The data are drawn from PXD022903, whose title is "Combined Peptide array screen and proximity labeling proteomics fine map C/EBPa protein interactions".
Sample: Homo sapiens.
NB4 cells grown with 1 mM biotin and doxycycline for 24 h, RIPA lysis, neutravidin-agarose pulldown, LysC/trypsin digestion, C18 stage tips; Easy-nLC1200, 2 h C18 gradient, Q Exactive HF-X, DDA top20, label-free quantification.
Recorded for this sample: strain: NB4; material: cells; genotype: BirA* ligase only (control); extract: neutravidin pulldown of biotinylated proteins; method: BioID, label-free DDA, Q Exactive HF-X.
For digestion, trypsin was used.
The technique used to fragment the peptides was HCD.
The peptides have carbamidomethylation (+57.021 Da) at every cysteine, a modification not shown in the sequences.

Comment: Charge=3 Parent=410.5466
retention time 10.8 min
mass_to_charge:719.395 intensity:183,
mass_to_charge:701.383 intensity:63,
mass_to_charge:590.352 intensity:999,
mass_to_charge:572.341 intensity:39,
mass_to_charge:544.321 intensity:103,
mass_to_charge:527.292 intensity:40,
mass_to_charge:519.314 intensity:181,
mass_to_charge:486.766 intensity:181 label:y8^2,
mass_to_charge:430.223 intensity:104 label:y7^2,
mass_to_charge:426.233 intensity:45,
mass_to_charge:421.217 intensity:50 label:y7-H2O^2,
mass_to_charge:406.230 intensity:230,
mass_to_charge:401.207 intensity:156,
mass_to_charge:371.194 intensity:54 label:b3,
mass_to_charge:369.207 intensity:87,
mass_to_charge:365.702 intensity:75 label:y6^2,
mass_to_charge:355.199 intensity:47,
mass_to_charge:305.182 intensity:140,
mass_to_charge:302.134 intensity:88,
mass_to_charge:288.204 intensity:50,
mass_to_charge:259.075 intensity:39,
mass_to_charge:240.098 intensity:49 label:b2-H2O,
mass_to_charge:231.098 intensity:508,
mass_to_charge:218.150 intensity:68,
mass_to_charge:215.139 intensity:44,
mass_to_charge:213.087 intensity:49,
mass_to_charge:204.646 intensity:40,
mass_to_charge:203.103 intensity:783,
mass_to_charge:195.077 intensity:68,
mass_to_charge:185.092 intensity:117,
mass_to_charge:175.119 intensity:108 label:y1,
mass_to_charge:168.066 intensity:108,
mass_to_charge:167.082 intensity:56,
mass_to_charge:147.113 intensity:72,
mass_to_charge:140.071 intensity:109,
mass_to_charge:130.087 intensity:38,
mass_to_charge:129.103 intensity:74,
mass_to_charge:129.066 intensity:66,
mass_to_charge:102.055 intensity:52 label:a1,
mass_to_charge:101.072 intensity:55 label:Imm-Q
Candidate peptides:
#1 EQLENTPSRR	very likely
Modified residues: none; Molecular formula: C49H84N18O19; Calculated mass: 1228.6160 Da; Explained intensity: 13%; Backbone bonds with an ion: 4 of 9; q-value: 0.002; Protein match: Cyclin-T2 (CCNT2, O60583); Position in protein: 16-25; Neutral mass: 1228.618 Da
Likely interfering peptide: TEALTSAK (2+), giving y1 147.113, y2 218.150, b2 231.098, b3 302.134, y3 305.182, y4 406.230, y5 519.314, y6 590.352, y7 719.395